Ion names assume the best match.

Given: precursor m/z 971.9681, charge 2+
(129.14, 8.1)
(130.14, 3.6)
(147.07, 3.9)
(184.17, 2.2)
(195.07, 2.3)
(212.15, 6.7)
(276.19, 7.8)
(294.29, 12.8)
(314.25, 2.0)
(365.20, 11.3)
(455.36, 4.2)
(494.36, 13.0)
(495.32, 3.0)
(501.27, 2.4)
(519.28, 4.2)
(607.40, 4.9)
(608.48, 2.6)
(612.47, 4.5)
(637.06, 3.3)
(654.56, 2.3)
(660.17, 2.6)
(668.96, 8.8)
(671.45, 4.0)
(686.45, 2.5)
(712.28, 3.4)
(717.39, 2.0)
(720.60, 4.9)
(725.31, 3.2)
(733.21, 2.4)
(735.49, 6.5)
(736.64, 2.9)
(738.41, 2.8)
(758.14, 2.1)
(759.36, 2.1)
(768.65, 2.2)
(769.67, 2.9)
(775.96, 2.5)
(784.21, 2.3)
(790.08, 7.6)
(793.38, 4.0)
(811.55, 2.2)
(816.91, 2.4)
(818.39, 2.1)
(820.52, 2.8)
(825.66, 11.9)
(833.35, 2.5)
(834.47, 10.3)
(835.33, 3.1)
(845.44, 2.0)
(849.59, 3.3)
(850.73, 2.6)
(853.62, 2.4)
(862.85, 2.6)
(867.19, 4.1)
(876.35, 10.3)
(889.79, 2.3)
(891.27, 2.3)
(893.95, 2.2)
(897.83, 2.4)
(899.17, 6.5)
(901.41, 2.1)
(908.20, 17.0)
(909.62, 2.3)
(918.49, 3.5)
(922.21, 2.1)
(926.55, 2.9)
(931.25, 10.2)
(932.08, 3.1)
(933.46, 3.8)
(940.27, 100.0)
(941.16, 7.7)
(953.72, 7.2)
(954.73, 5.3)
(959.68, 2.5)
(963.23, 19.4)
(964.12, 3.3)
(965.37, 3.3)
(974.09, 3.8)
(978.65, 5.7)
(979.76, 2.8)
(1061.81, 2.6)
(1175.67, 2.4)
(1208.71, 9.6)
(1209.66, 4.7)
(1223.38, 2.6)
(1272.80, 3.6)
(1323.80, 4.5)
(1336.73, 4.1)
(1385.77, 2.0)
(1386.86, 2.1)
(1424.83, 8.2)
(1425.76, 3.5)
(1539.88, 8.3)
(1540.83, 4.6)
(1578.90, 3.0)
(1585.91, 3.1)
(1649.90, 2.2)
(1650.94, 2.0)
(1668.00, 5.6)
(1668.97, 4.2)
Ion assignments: 294.29 is y2 +FK, 365.20 is y3 +A, 494.36 is y4 +E, 607.40 is y5 +I, 720.60 is y6 +L, 849.59 is y7 +E, 978.65 is y8 +E, 1208.71 is y10 +TE, 1323.80 is y11 +D, 1424.83 is y12 +T, 1539.88 is y13 +D, 1668.00 is y14 +K, 834.47 is y14++, 908.20 is y15++ +M(ox), 519.28 is b4, 735.49 is b6 +TD, 1336.73 is b11, 668.96 is b11++, 1578.90 is b13 +IE, 129.14 is y1-H2O, 501.27 is b4-H2O, 717.39 is b6-H2O, 818.39 is b7-H2O, 825.66 is b14++ or y14-H2O++, 963.23 is parent-H2O++, 495.32 is y4 iso1, 608.48 is y5 iso1, 736.64 is b6 iso1, 979.76 is y8 iso1, 1209.66 is y10 iso1, 1425.76 is y12 iso1, 1540.83 is y13 iso1, 1668.97 is y14 iso1
Peptide matches:
1. KM(ox)KDTDTEEELIEAFK (99%)
Share of listed intensity explained: 40%
Cleavages seen: 13 of 15
Protein: Calmodulin (TGME49_249240, A0A125YS29)
Organism: Toxoplasma gondii
Neutral mass: 1941.922 Da
Order not fixed by the main ion series: T7-E8, F15-K16

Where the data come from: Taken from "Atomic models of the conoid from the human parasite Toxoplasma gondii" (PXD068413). Taxon: Toxoplasma gondii. The peptides result from digestion with trypsin. Mass spectrometer: Orbitrap Eclipse. Expect fragment mass errors of up to 0.5 m/z.